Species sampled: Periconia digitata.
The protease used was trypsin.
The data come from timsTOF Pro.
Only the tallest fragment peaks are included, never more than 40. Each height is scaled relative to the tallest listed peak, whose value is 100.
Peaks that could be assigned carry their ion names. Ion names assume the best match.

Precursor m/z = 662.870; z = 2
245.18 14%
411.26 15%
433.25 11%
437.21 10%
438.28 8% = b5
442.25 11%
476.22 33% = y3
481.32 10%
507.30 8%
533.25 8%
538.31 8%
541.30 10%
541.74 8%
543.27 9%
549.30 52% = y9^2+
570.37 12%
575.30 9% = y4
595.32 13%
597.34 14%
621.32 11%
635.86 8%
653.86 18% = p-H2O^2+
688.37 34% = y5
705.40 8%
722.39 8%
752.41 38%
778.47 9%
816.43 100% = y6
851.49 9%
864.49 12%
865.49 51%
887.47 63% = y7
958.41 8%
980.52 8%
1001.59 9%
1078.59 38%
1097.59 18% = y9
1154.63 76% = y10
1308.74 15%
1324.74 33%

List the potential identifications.
1) GLGPLAQLVWDR - 99%

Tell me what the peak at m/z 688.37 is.
At m/z 688.37: y5, corresponding to the last 5 residues (LVWDR), charge 1+.